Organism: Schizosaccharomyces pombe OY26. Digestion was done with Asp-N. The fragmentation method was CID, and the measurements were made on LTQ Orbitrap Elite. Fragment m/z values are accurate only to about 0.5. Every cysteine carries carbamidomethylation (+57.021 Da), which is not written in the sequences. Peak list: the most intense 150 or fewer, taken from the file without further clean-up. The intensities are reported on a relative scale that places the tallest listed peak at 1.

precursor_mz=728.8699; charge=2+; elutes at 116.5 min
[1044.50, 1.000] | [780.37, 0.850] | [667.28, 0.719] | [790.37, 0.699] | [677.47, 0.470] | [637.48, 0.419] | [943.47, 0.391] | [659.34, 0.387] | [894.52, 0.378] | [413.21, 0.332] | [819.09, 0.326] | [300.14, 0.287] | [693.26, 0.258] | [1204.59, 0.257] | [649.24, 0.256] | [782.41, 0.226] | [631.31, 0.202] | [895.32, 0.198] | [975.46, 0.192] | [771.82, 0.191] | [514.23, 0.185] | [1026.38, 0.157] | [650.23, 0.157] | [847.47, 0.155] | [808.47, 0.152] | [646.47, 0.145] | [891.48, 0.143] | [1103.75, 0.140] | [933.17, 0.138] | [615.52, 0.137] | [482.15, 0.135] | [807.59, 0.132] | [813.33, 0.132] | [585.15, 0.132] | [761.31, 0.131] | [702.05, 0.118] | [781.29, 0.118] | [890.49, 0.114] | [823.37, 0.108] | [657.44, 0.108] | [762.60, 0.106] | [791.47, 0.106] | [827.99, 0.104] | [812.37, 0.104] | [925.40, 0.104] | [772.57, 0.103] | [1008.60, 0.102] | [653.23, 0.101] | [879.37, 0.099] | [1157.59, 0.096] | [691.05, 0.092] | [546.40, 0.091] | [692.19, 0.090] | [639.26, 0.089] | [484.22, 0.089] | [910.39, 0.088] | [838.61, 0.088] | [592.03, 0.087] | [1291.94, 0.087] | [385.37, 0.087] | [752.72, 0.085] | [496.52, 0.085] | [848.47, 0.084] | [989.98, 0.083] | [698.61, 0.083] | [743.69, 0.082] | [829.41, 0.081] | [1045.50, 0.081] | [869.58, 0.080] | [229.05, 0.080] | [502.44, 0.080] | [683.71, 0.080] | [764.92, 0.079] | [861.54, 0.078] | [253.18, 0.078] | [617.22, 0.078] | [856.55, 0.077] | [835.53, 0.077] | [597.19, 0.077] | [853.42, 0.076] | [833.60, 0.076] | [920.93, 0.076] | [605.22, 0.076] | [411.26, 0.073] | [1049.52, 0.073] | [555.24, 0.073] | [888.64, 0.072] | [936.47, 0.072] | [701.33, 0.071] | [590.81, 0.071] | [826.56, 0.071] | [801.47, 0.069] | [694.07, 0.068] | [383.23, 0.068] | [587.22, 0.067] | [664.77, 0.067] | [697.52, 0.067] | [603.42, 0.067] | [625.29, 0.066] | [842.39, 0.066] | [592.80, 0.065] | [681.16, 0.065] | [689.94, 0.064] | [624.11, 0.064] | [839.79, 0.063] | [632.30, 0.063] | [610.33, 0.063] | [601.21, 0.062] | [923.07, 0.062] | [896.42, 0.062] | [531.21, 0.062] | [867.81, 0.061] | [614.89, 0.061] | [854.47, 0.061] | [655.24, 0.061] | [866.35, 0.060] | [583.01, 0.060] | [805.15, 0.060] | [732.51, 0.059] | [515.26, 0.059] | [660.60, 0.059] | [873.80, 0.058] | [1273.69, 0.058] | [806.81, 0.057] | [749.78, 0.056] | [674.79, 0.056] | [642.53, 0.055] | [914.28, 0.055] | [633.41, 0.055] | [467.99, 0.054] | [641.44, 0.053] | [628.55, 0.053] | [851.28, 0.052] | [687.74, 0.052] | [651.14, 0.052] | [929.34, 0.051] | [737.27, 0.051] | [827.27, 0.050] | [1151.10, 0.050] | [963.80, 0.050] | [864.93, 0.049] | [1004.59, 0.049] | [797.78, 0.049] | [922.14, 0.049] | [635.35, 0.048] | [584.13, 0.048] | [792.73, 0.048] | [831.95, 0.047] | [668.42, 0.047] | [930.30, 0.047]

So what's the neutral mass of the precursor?
Computed: 1455.725 Da. Method: (m/z − 1.00728) × 2.

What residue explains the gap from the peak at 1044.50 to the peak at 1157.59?
Between the peaks lies a gap of 113.09, matching leucine or isoleucine (L/I), for which the residue mass is 113.08.

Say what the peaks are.
253.18 y2 +SF, 482.15 y4 +QT, 610.33 y5 +Q, 667.28 y6 +G, 780.37 y7 +L, 943.47 y8 +Y, 1044.50 y9 +T, 1157.59 y10 +I, 229.05 b2 +DL, 300.14 b3 +A, 413.21 b4 +I, 514.23 b5 +T, 677.47 b6 +Y, 790.37 b7 +L, 847.47 b8 +G, 975.46 b9 +Q, 1204.59 b11 +QT, 925.40 y8-18, 659.34 b6-18, 829.41 b8-18, 1273.69 b12-18, 515.26 b5 iso1, 668.42 y6 iso1, 781.29 y7 iso1, 791.47 b7 iso1, 848.47 b8 iso1, 1045.50 y9 iso1

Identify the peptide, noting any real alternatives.
DLAITYLGQQTSF (confidence 99%)